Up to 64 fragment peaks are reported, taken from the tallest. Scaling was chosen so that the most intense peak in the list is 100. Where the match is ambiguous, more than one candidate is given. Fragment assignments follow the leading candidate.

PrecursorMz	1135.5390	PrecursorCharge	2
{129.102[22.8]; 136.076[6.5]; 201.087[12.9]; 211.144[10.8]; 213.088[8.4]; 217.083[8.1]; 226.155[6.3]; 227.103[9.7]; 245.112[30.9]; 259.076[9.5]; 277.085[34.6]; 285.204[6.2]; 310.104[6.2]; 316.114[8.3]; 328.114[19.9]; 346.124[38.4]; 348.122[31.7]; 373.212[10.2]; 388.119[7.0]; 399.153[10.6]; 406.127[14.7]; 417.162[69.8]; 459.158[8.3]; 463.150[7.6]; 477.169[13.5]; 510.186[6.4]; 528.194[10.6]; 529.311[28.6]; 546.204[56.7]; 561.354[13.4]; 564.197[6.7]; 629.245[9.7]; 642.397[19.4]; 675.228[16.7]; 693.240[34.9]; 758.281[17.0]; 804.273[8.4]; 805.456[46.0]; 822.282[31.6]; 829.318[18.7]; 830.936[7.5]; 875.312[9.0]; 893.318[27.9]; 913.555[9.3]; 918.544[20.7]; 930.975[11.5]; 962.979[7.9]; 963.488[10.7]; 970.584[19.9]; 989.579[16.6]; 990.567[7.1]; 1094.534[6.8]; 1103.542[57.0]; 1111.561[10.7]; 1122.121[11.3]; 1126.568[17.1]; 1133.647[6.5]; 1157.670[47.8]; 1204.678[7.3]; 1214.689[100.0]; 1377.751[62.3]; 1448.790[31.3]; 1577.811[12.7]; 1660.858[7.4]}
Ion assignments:
* 245.112 = y2+
* 373.212 = y3+
* 529.311 = y4+
* 642.397 = y5+
* 805.456 = y6+
* 918.544 = y7+
* 989.579 = y8+
* 1157.670 = y10+
* 1214.689 = y11+
* 962.979 = y17++
* 346.124 = b3+
* 417.162 = b4+
* 546.204 = b5+
* 227.103 = y2-H2O+
* 213.088 = b2-H2O+
* 328.114 = b3-H2O+
* 399.153 = b4-H2O+
* 528.194 = b5-H2O+
* 201.087 = internal AE
* 217.083 = internal TD
* 226.155 = internal KP
* 285.204 = internal RK
* 316.114 = internal DAE
* 561.354 = internal YLRK
* 136.076 = Imm-Y
* 963.488 = y17++ 13C
Proposed peptide: [Acetyl]-STDAEMECFGPAALYLRKPE
Confidence: 90%
PTMs: acetylation on the N-terminus | Monoisotopic mass: 2269.0395 Da | Precursor error: +10.5 ppm | Cleavages seen: 12 of 19 | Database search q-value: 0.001 | Source protein: Slow skeletal muscle myosin heavy chain (F6KPD8)

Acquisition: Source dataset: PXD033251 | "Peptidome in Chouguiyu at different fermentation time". Sample from Siniperca chuatsi. Conditions of this sample: material: fermented fish (Chouguiyu); treatment: spontaneous fermentation; time: 8 days fermentation; extract: peptide extract (0.01 M HCl, ethanol deproteinised). Prep note: protease digestion skipped. These are HCD spectra acquired on Q Exactive HF.